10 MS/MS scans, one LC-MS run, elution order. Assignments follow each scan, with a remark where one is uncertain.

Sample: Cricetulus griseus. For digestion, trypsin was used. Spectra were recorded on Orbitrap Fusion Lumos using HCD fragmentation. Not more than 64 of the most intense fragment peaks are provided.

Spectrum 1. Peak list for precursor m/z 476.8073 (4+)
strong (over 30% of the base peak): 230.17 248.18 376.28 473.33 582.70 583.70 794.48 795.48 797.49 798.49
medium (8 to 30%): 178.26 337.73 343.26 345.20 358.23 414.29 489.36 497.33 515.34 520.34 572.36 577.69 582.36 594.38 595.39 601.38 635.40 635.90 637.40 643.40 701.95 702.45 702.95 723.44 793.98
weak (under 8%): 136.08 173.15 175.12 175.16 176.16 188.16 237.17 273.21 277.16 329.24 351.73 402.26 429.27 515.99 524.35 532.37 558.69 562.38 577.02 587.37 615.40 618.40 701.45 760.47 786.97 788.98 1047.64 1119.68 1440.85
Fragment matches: 376.28: y1; 489.36: y2; 618.40: y3; 601.38: y6++; 520.34: y7+++; 345.20: b1; 702.45: b2; 351.73: b2++; 230.17: tag ion
Interpretation: [TMT6plex]-DK[TMT6plex]PEK[TMT6plex]ELK[TMT6plex] at M+1 - near certain, 99%
Backbone bonds with an ion: 5 of 7; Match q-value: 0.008

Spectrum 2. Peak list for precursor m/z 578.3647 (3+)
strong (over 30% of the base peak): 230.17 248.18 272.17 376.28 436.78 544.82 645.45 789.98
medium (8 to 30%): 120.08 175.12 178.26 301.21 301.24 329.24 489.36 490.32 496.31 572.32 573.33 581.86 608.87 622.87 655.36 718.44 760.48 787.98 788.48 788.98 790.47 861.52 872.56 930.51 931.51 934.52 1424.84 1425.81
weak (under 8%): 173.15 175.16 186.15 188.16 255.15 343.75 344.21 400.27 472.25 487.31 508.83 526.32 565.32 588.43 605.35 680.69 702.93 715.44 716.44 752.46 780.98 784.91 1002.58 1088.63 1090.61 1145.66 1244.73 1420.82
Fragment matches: 376.28: y1; 489.36: y2; 588.43: y3; 645.45: y4; 760.48: y5; 861.52: y6; 702.93: y9++; 329.24: b1; 343.75: b2++; 872.56: b4; 436.78: b4++; 487.31: b5++; 1088.63: b6; 544.82: b6++; 1145.66: b7; 573.33: b7++; 1244.73: b8; 622.87: b8++; 301.24: a1; 230.17: tag ion
Interpretation: [TMT6plex]-VK[TMT6plex]ADTN[Deamidated]GVIK[TMT6plex] - near certain, 99%
Backbone bonds with an ion: 8 of 9; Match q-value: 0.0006

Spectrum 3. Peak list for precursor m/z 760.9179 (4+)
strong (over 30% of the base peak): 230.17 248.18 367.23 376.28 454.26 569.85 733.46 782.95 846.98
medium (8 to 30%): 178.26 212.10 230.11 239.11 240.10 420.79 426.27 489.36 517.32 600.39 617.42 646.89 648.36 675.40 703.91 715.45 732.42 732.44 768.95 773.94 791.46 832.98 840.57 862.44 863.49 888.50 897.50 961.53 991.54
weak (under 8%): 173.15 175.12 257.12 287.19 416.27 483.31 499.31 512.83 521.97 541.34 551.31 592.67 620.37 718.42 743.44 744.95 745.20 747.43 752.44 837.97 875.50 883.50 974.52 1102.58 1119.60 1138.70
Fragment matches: 376.28: y1; 489.36: y2; 617.42: y3; 732.44: y4; 863.49: y5; 991.54: y6; 1119.60: y7; 287.19: b1; 483.31: b3; 840.57: b4; 420.79: b4++; 512.83: b6++; 541.34: b7++; 1138.70: b8; 569.85: b8++; 646.89: b10++; 675.40: b11++; 703.91: b12++; 732.42: b13++; 782.95: b14++; 846.98: b15++; 897.50: b16++; 961.53: b17++; 600.39: y3-NH3; 974.52: y6-NH3; 1102.58: y7-NH3; 773.94: b14-H2O++; 837.97: b15-H2O++; 888.50: b16-H2O++; 212.10: int GGP; 230.11: int TQ; 257.12: int QQ; 230.17: tag ion
Interpretation: [TMT6plex]-GPVK[TMT6plex]PSGGPGGGGTQTQQQMN[Deamidated]QLK[TMT6plex] - near certain, 99%
Backbone bonds with an ion: 20 of 23; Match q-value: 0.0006

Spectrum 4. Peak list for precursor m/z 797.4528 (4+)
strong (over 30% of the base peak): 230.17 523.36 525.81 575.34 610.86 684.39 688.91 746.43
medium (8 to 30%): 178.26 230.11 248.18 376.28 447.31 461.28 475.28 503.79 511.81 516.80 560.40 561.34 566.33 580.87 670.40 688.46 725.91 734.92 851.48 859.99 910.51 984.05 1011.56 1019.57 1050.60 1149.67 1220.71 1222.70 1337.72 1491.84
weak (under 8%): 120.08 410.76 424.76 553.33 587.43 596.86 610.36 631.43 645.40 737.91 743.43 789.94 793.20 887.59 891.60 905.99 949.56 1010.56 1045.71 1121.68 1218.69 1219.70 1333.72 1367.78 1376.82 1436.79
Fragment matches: 376.28: y1; 447.31: y2; 560.40: y3; 631.43: y4; 688.46: y5; 1045.71: y6; 523.36: y6++; 580.87: y7++; 645.40: y8++; 1376.82: y9; 688.91: y9++; 1491.84: y10; 746.43: y10++; 859.99: y12++; 910.51: y13++; 984.05: y14++; 1019.57: y15++; 587.43: b1; 424.76: b3++; 949.56: b4; 475.28: b4++; 1050.60: b5; 525.81: b5++; 1149.67: b6; 575.34: b6++; 1220.71: b7; 610.86: b7++; 1367.78: b8; 684.39: b8++; 734.92: b9++; 905.99: b12++; 737.91: y10-NH3++; 851.48: y12-NH3++; 1010.56: y15-H2O++; 516.80: b5-H2O++; 566.33: b6-H2O++; 725.91: b9-H2O++; 789.94: b10-H2O++; 1121.68: a6; 793.20: precursor-NH3++++; 230.11: int TQ; 120.08: Imm-F; 230.17: tag ion
Interpretation: [TMT6plex]-K[TMT6plex]TC[Carbamidomethyl]TTVAFTQVN[Deamidated]SEDK[TMT6plex]GALAK[TMT6plex] - near certain, 99%
Backbone bonds with an ion: 18 of 20; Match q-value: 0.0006

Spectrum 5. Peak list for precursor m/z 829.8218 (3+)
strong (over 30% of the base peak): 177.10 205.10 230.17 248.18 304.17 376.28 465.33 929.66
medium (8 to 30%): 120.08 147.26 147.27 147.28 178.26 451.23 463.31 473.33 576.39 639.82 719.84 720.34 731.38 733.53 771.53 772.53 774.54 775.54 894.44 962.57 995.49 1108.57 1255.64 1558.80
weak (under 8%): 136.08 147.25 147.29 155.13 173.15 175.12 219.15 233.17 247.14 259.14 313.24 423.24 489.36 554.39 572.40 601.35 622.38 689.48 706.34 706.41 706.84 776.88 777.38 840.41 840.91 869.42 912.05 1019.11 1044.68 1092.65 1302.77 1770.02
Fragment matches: 376.28: y1; 733.53: y2; 929.66: y4; 465.33: y4++; 1044.68: y5; 1302.77: y7; 912.05: y9++; 962.57: y10++; 1019.11: y11++; 1092.65: y12++; 205.10: b2; 304.17: b3; 451.23: b4; 1558.80: b11; 177.10: a2; 423.24: a4; 219.15: int FV-CO; 247.14: int FV; 554.39: int PVK[TMT6plex]; 622.38: int TYK[TMT6plex]; 731.38: int K[TMT6plex]EED; 120.08: Imm-F; 136.08: Imm-Y; 230.17: tag ion
Interpretation: GFVFITYK[TMT6plex]EEDPVK[TMT6plex]K[TMT6plex] - near certain, 99%
Backbone bonds with an ion: 10 of 14; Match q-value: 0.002

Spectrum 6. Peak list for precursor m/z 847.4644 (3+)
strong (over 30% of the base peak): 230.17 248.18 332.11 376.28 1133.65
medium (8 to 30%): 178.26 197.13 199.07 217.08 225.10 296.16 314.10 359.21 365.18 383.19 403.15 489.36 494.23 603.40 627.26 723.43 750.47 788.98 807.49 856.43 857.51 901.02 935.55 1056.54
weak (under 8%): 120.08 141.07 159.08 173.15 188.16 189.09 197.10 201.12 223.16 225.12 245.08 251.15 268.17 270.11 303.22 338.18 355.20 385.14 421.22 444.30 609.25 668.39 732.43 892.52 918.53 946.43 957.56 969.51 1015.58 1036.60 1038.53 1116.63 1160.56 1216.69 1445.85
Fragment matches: 376.28: y1; 489.36: y2; 603.40: y3; 750.47: y4; 807.49: y5; 935.55: y6; 1036.60: y7; 1133.65: y8; 856.43: b6; 969.51: b7; 1056.54: b8; 918.53: y6-NH3; 1116.63: y8-NH3; 1216.69: y9-H2O; 1038.53: b8-H2O; 314.10: int SED-H2O; 332.11: int SED; 338.18: int ISH; 403.15: int ASED; 120.08: Imm-F; 230.17: tag ion
Interpretation: [TMT6plex]-Q[Ammonia-loss]LASEDISHITPTQGFNIK[TMT6plex] - likely, 65%

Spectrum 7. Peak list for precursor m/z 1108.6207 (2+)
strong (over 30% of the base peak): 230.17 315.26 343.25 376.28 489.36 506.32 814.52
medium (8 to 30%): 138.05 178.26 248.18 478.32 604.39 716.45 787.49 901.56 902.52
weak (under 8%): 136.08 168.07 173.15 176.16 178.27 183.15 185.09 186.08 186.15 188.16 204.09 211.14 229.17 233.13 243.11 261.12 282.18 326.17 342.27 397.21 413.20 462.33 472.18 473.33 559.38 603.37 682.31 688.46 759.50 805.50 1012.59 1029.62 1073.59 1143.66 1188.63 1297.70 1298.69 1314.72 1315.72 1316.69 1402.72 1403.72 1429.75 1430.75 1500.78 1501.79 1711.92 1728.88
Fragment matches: 376.28: y1; 489.36: y2; 604.39: y3; 814.52: y5; 901.56: y6; 1029.62: y7; 1143.66: y8; 1314.72: y10; 1429.75: y11; 1500.78: y12; 343.25: b1; 506.32: b2; 603.37: b3; 716.45: b4; 787.49: b5; 902.52: b6; 1073.59: b8; 1402.72: b11; 1012.59: y7-NH3; 315.26: a1; 478.32: a2; 688.46: a4; 759.50: a5; 183.15: int PI-CO; 185.09: int SP; 211.14: int PI; 233.13: int YP-CO; 243.11: int NQ; 261.12: int YP; 282.18: int PIA; 326.17: int PID; 397.21: int PIAN[Deamidated]; 413.20: int SPID; 136.08: Imm-Y; 230.17: tag ion; 1315.72: y10 13C; 1403.72: b11 13C; 1501.79: y12 13C
Interpretation: [TMT6plex]-LYPIAN[Deamidated]GNNQSPIDIK[TMT6plex] - near certain, 99%
Backbone bonds with an ion: 13 of 15; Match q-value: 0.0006

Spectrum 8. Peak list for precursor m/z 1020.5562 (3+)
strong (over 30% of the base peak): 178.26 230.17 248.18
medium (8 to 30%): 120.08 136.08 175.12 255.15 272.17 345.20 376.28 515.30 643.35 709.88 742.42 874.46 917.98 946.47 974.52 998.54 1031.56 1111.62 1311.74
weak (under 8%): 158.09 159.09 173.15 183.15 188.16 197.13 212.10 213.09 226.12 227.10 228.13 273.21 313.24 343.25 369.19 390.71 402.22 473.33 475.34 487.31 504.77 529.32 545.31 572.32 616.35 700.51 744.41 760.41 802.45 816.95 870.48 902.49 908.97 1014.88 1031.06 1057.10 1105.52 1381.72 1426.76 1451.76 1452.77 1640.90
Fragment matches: 175.12: y1; 272.17: y2; 572.32: y5; 643.35: y6; 742.42: y7; 870.48: y8; 998.54: y9; 1111.62: y10; 1311.74: y12; 1426.76: y13; 1640.90: y15; 1057.10: y17++; 345.20: b1; 402.22: b2; 515.30: b3; 616.35: b4; 744.41: b5; 946.47: b7; 709.88: b9++; 760.41: b10++; 816.95: b11++; 874.46: b12++; 917.98: b13++; 974.52: b14++; 1031.06: b15++; 158.09: y1-NH3; 255.15: y2-NH3; 369.19: y3-NH3; 908.97: b13-H2O++; 487.31: a3; 212.10: int NP; 228.13: int QV; 230.17: tag ion; 1031.56: b15++ 13C
Interpretation: [TMT6plex]-DGLTQSDK[TMT6plex]DTLDSLLQQVASVNPR at M+1 - near certain, 99%
Backbone bonds with an ion: 19 of 23; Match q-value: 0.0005

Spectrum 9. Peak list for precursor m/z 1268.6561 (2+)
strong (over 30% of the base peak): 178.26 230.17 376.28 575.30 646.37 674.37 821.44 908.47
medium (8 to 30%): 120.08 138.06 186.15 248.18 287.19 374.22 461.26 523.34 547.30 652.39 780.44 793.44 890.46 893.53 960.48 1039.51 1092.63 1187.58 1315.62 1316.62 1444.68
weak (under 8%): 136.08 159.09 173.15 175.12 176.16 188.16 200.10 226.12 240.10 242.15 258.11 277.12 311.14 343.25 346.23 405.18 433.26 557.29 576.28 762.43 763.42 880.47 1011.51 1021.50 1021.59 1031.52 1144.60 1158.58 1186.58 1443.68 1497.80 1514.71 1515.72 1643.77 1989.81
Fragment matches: 376.28: y1; 523.34: y2; 652.39: y3; 780.44: y4; 893.53: y5; 1021.59: y6; 1092.63: y7; 287.19: b1; 374.22: b2; 461.26: b3; 575.30: b4; 674.37: b5; 821.44: b6; 908.47: b7; 1039.51: b8; 1186.58: b9; 1315.62: b10; 1443.68: b11; 1514.71: b12; 762.43: y4-H2O; 763.42: y4-NH3; 557.29: b4-H2O; 890.46: b7-H2O; 1021.50: b8-H2O; 346.23: a2; 433.26: a3; 547.30: a4; 646.37: a5; 793.44: a6; 880.47: a7; 1011.51: a8; 1158.58: a9; 200.10: int QA; 240.10: int EQ-H2O; 242.15: int QI; 258.11: int EQ; 277.12: int FE; 405.18: int FEQ; 120.08: Imm-F; 230.17: tag ion; 1187.58: b9 13C; 1316.62: b10 13C; 1444.68: b11 13C; 1515.72: b12 13C
Interpretation: [TMT6plex]-GSSNVFSMFEQAQIQEFK[TMT6plex] at M+1 - near certain, 99%
Backbone bonds with an ion: 17 of 17; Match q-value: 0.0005

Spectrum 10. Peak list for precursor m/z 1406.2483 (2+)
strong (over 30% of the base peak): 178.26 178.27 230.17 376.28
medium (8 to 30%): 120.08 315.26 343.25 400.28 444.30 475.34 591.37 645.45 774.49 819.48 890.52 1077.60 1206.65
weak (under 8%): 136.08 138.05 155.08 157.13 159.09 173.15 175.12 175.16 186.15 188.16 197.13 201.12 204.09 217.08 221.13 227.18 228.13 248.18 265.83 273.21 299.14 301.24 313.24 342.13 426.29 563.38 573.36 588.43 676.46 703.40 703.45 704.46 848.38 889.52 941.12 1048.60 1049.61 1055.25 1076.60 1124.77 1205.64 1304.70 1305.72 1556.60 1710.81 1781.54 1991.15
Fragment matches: 376.28: y1; 475.34: y2; 588.43: y3; 645.45: y4; 774.49: y5; 889.52: y6; 343.25: b1; 444.30: b2; 591.37: b3; 704.46: b4; 819.48: b5; 890.52: b6; 1076.60: b7; 1205.64: b8; 1304.70: b9; 426.29: b2-H2O; 573.36: b3-H2O; 315.26: a1; 563.38: a3; 676.46: a4; 1048.60: a7; 120.08: Imm-F; 159.09: Imm-W; 230.17: tag ion; 1049.61: a7 13C; 1077.60: b7 13C; 1206.65: b8 13C
Interpretation: [TMT6plex]-ITFLDAWEVM[Oxidation]EELVDEGLVK[TMT6plex] at M+1 - near certain, 99%
Backbone bonds with an ion: 15 of 19; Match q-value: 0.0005